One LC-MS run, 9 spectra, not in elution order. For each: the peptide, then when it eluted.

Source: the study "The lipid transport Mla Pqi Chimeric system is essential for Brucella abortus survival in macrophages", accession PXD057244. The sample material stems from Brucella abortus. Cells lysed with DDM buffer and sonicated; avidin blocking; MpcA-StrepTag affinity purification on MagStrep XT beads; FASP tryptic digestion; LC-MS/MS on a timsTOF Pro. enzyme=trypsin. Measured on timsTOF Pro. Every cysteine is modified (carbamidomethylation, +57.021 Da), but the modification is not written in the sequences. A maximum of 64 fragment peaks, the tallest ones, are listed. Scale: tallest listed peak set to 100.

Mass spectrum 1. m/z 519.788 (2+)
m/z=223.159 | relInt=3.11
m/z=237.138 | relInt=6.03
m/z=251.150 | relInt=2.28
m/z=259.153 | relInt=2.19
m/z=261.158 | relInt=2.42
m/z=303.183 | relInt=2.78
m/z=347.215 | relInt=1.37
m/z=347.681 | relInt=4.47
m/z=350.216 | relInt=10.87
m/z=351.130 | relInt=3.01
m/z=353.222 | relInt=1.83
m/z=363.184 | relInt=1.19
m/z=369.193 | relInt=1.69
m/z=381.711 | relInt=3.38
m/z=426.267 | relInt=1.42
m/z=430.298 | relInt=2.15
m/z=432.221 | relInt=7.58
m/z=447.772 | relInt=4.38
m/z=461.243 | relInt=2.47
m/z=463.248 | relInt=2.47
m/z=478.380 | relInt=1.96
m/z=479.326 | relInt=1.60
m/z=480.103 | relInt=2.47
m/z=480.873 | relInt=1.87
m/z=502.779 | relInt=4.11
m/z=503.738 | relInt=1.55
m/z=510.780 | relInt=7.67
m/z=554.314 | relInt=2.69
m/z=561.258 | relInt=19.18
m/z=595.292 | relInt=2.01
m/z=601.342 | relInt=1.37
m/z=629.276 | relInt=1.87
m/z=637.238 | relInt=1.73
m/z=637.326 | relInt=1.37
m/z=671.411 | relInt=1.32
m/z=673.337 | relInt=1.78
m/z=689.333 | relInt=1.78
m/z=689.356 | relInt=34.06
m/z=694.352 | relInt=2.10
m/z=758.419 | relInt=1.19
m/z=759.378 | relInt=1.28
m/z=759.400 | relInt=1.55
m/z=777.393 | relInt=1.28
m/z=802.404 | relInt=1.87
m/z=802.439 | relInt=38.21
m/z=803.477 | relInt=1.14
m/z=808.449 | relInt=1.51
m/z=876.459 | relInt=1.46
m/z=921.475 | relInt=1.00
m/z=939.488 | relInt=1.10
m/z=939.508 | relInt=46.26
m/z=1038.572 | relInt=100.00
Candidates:
1) VHLKEEGAR (0.99)
Peak assignments: 237.14 (b2), 251.15 (int HL), 303.18 (y3), 350.22 (b3), 432.22 (y4), 461.24 (y8-18^2+), 510.78 (parent-18^2+), 561.26 (y5), 689.36 (y6), 802.44 (y7), 921.48 (y8-18), 939.51 (y8), 1038.57 (parent)
Retention time: 8.0 min

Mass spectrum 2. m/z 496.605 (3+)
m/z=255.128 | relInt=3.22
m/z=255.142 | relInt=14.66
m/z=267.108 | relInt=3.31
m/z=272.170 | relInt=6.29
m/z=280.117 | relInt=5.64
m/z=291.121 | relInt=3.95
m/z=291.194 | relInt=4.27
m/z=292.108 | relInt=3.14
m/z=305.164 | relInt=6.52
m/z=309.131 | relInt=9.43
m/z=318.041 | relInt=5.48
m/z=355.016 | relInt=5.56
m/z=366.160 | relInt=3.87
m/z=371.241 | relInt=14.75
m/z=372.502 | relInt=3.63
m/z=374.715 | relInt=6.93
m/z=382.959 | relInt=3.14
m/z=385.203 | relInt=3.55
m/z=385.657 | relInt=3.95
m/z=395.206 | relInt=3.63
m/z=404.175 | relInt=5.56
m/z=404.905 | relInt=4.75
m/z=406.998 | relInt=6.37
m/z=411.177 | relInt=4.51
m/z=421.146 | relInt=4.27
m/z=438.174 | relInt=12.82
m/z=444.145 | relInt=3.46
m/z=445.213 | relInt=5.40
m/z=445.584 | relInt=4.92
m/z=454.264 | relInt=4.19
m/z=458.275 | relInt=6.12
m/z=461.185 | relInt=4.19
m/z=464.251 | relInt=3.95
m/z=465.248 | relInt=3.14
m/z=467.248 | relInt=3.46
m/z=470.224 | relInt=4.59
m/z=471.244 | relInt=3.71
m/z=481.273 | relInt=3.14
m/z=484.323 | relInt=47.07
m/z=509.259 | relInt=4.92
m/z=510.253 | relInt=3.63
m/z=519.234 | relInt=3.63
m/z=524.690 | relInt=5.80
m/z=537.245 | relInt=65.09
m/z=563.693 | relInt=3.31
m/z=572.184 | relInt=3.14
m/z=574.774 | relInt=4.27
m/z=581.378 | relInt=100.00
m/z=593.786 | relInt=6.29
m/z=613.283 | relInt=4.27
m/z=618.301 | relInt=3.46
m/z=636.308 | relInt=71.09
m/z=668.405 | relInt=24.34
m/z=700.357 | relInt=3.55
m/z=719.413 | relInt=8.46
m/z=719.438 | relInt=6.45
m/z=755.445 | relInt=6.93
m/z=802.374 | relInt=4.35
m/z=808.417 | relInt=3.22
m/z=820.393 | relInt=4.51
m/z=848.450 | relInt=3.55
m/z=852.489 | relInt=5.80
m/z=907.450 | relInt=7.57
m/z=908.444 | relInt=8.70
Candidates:
1) NGHEVVPSSPLVPR (0.99)
Peak assignments: 255.14 (y2-17), 267.11 (int HE), 272.17 (y2), 291.12 (b3-18), 291.19 (y5^2+), 292.11 (b3-17), 309.13 (b3), 371.24 (y3), 421.15 (b4-17), 438.17 (b4), 445.21 (b9-18^2+), 465.25 (int HEVV), 484.32 (y4), 519.23 (b5-18), 537.25 (b5), 581.38 (y5), 618.30 (b6-18), 636.31 (b6), 668.41 (y6), 755.45 (y7), 802.37 (b8-18), 820.39 (b8), 852.49 (y8)
Retention time: 27.0 min

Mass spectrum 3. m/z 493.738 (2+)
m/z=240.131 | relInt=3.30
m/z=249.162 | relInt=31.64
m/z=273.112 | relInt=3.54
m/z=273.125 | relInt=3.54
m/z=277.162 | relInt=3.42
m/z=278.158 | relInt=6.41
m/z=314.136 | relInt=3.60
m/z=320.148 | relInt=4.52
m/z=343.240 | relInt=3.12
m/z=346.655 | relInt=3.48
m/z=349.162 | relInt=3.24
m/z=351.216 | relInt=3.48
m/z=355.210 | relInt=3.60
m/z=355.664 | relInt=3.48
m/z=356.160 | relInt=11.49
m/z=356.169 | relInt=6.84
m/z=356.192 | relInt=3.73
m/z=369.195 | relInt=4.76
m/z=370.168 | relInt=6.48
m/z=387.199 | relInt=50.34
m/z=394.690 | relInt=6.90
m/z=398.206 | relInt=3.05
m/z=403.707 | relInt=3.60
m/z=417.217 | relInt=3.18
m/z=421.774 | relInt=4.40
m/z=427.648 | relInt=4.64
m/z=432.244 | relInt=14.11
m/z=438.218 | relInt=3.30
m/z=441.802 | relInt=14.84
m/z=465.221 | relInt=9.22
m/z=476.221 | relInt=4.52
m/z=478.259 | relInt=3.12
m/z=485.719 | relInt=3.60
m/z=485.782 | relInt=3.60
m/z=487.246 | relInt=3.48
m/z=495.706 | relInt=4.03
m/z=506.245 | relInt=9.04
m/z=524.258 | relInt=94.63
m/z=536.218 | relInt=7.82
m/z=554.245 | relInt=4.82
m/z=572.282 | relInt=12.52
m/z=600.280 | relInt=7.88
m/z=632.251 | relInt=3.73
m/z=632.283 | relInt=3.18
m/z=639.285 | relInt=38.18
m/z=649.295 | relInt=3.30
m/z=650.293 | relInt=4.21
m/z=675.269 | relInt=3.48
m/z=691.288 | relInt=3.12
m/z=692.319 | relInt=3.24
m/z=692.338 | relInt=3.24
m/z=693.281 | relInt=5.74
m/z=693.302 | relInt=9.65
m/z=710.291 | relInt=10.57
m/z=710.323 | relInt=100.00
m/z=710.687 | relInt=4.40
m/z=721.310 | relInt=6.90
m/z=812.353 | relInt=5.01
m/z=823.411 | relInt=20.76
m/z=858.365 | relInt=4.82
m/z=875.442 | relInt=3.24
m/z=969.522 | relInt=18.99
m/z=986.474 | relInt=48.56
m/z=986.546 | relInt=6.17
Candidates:
1) YIADHPDR (0.99)
Peak assignments: 249.16 (a2), 273.13 (y2-17), 320.15 (y5^2+), 346.66 (y6-18^2+), 349.16 (b6^2+), 355.66 (y6^2+), 369.20 (y3-18), 370.17 (y3-17), 387.20 (y3), 506.25 (y4-18), 524.26 (y4), 572.28 (a5), 600.28 (b5), 639.29 (y5), 692.32 (y6-18), 693.30 (y6-17), 710.32 (y6), 812.35 (b7), 823.41 (y7), 986.47 (parent)
Retention time: 9.4 min

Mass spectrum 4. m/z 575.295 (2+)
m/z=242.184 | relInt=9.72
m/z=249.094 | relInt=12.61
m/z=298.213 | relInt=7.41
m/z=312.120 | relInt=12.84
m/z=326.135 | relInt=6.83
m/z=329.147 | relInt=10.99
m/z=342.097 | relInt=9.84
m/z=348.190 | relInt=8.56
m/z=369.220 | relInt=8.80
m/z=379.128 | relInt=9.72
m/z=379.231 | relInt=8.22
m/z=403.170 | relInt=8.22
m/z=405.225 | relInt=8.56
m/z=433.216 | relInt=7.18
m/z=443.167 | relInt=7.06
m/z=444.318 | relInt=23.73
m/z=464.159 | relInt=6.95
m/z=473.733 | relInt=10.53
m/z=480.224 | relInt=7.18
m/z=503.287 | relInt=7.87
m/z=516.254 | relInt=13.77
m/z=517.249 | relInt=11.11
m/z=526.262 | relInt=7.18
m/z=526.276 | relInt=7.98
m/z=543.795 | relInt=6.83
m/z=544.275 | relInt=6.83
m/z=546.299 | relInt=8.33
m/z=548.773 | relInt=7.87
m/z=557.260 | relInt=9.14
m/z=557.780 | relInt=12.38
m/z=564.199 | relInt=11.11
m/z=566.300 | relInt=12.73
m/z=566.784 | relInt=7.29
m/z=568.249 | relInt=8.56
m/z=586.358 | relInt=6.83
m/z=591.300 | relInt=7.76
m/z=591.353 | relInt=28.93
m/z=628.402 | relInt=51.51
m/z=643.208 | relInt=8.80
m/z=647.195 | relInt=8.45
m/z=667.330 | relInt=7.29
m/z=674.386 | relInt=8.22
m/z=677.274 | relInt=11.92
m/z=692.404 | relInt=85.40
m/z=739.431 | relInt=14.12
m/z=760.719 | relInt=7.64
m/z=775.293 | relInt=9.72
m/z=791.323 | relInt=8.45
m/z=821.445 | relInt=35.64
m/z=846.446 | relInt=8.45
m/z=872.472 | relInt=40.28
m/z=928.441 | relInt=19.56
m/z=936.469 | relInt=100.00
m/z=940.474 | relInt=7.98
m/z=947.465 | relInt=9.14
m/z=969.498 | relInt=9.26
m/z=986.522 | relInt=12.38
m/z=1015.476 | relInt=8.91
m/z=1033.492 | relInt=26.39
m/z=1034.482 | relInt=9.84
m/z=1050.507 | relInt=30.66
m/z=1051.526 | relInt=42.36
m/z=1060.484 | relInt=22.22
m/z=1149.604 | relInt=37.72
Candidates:
1) VNDETM[Oxidation]ALLK (0.99)
Peak assignments: 242.18 (y2-18), 298.21 (int ALL), 312.12 (b3-17), 329.15 (b3), 444.32 (y4), 517.25 (y9-17^2+), 566.78 (parent-17^2+), 591.35 (y5), 628.40 (y6-64), 674.39 (y6-18), 692.40 (y6), 821.45 (y7), 872.47 (y8-64), 936.47 (y8), 986.52 (y9-64), 1033.49 (y9-17), 1050.51 (y9)
Retention time: 23.1 min

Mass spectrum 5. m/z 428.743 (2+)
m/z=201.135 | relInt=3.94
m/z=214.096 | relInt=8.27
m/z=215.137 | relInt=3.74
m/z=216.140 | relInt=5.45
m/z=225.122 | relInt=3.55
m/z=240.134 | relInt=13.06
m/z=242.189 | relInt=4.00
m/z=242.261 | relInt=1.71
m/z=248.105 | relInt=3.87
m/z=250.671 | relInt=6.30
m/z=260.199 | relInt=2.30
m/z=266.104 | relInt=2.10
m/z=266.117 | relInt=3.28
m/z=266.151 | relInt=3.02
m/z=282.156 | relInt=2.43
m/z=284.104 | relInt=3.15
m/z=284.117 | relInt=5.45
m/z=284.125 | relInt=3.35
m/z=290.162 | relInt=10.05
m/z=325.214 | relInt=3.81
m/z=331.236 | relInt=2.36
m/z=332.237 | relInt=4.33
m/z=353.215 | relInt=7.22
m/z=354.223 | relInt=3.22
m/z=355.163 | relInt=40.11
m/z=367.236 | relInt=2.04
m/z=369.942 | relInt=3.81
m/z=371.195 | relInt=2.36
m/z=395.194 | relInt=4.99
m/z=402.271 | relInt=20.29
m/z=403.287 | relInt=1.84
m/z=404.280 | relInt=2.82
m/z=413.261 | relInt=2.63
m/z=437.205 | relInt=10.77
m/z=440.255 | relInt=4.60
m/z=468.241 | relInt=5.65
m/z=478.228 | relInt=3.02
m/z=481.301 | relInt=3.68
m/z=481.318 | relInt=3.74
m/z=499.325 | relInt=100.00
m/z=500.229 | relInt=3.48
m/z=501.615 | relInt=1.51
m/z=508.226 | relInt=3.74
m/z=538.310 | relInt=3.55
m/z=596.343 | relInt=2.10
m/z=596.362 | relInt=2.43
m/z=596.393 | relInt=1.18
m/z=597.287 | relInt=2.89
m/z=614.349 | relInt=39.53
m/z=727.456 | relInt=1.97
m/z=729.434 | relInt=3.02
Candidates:
1) ELDPAALK (0.99)
Peak assignments: 215.14 (a2), 225.12 (b2-18), 240.13 (int PAA), 260.20 (y2), 284.13 (int DPA), 331.24 (y3), 355.16 (int DPAA), 402.27 (y4), 437.21 (b4-18), 499.33 (y5), 596.34 (y6-18), 597.29 (b6), 614.35 (y6)
Retention time: 23.6 min

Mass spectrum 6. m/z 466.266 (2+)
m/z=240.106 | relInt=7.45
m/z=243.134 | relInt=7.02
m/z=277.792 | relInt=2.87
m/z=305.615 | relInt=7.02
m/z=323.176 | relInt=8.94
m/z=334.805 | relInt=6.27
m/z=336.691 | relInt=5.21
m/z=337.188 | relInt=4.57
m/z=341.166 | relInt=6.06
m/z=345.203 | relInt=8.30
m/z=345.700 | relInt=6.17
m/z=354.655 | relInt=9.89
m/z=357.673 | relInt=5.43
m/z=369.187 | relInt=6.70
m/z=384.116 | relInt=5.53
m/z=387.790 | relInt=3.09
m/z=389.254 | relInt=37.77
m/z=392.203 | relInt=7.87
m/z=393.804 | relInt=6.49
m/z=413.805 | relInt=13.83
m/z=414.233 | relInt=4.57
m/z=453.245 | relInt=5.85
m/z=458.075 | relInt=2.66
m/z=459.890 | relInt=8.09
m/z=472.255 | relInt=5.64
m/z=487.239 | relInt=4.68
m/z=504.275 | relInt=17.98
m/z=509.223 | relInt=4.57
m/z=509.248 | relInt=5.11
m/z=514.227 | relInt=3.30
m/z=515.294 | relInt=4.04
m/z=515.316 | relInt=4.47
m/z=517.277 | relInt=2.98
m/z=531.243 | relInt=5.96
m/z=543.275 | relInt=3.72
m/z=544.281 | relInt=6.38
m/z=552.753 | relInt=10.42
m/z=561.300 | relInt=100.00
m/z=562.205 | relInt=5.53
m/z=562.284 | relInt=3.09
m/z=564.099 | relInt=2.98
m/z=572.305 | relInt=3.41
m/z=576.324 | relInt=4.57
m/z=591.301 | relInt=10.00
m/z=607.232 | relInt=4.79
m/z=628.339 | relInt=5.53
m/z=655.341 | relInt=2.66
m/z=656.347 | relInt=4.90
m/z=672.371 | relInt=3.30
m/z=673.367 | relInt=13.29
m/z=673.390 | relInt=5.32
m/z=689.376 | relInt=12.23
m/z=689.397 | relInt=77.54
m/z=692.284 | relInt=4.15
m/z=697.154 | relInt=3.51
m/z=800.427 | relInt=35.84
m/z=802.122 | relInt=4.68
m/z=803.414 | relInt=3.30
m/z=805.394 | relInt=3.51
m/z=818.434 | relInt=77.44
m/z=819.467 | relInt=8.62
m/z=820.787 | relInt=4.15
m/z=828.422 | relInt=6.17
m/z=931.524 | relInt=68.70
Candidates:
1) IEKGDTIR (0.99)
Peak assignments: 243.13 (b2), 336.69 (y6-17^2+), 345.20 (y6^2+), 389.25 (y3), 504.28 (y4), 543.28 (b5), 544.28 (y5-17), 561.30 (y5), 672.37 (y6-17), 689.40 (y6), 800.43 (y7-18), 818.43 (y7), 931.52 (parent)
Retention time: 8.8 min

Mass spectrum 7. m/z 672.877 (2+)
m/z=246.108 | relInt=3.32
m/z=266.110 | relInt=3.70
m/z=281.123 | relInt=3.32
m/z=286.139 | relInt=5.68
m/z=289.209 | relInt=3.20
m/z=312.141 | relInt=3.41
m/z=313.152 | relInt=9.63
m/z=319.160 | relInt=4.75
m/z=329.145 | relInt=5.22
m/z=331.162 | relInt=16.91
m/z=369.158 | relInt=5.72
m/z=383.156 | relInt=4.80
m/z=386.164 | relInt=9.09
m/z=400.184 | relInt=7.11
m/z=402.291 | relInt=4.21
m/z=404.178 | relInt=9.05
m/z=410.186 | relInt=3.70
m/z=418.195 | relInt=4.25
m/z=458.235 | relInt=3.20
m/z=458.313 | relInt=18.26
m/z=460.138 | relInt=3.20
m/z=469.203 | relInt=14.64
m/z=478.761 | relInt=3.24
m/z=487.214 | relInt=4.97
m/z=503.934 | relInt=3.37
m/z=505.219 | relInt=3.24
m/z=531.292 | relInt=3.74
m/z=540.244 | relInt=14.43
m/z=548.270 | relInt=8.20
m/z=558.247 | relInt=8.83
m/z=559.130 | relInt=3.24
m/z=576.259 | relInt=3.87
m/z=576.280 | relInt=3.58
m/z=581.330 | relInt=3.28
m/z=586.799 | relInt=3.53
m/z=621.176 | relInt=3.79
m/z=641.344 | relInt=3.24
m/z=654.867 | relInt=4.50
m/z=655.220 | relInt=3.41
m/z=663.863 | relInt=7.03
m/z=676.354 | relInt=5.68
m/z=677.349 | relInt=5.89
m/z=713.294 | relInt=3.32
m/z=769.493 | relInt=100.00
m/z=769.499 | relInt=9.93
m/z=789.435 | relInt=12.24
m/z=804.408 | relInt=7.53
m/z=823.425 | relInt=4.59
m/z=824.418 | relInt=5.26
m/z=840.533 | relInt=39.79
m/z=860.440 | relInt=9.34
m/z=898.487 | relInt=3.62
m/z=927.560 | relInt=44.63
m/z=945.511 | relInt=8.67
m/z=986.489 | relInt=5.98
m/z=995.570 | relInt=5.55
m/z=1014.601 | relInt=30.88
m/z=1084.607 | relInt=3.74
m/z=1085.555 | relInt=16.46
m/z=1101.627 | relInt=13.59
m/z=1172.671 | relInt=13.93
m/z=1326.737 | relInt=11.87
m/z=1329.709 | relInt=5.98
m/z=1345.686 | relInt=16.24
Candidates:
1) TAASSSAPTLGIIR (0.99)
Peak assignments: 246.11 (int ASS), 313.15 (b4-18), 331.16 (b4), 400.18 (b5-18), 418.20 (b5), 458.31 (y4), 487.21 (b6-18), 505.22 (b6), 548.27 (a7), 558.25 (b7-18), 576.26 (b7), 663.86 (parent-18^2+), 769.49 (y7), 840.53 (y8), 927.56 (y9), 1014.60 (y10), 1084.61 (y11-17), 1101.63 (y11), 1172.67 (y12)
Retention time: 33.0 min

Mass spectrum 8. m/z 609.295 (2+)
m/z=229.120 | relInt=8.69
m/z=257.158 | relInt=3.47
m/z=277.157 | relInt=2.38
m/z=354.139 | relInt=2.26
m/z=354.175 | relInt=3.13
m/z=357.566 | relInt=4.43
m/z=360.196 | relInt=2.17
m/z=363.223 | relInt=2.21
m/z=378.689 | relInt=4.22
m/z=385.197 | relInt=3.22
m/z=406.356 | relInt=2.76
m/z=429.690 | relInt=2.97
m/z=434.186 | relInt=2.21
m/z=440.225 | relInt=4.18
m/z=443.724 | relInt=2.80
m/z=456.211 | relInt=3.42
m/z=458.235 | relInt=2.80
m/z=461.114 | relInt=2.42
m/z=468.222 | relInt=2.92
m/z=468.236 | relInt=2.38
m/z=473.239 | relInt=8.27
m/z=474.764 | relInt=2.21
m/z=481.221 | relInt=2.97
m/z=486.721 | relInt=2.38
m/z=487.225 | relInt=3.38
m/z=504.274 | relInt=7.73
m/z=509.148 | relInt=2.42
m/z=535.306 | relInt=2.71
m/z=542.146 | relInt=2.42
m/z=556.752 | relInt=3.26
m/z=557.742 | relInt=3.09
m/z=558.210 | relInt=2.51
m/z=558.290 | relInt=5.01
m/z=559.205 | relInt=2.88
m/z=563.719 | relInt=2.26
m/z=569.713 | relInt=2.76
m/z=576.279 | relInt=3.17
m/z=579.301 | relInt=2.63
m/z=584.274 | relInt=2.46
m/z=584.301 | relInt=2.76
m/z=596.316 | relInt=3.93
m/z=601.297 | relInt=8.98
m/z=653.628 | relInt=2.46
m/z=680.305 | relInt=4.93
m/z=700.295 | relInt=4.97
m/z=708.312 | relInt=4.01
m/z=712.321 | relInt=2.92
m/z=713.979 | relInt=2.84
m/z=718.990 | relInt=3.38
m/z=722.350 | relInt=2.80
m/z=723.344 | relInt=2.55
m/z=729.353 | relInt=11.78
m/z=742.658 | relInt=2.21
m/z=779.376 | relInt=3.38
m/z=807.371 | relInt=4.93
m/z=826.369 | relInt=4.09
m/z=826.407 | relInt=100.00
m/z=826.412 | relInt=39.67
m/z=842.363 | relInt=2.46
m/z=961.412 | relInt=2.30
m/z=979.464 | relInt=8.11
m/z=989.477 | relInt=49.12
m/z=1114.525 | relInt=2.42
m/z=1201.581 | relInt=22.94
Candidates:
1) DLYPQQNPDK (0.99)
Peak assignments: 229.12 (b2), 277.16 (int LY), 456.21 (y4-17), 468.22 (int PQQN), 473.24 (y4), 486.72 (y8-17^2+), 584.27 (y5-17), 601.30 (y5), 680.31 (int PQQNPD), 712.32 (y6-17), 729.35 (y6), 826.41 (y7), 842.36 (b7-17), 989.48 (y8)
Retention time: 17.1 min

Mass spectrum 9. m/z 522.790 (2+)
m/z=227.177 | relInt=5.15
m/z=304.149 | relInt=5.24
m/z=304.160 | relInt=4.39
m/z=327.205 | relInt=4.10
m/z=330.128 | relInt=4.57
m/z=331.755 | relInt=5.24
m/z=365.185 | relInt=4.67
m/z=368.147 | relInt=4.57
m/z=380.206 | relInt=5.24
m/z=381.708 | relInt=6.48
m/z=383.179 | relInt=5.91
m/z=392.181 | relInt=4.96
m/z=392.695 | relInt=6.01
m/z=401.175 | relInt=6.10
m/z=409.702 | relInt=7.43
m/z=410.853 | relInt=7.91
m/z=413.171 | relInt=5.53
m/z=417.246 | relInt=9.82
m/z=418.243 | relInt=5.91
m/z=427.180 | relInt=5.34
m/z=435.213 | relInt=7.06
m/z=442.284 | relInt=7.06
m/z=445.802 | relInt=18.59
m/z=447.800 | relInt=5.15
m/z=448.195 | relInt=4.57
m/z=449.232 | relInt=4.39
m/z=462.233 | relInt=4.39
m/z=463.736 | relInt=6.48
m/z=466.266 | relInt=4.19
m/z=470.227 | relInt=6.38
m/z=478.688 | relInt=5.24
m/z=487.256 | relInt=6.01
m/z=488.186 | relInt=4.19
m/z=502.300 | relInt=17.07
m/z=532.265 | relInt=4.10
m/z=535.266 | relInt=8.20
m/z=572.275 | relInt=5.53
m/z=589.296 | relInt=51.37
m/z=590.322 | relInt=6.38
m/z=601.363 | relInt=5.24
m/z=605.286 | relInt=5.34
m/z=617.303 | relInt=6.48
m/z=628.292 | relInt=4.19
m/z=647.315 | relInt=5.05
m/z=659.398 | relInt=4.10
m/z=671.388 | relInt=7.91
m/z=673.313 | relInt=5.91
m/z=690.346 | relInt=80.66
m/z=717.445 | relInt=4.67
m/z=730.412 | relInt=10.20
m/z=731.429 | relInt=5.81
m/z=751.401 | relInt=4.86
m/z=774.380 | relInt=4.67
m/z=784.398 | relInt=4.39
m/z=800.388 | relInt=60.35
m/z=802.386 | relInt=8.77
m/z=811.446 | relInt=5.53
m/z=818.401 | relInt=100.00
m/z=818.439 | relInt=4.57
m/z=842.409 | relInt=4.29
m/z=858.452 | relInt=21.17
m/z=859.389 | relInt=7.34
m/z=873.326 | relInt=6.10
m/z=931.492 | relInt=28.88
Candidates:
1) ILQTGDIER (0.99)
Peak assignments: 227.18 (b2), 304.16 (y2), 409.70 (y7^2+), 417.25 (y3), 532.27 (y4), 572.28 (y5-17), 589.30 (y5), 673.31 (y6-17), 690.35 (y6), 800.39 (y7-18), 818.40 (y7), 931.49 (y8)
Retention time: 20.1 min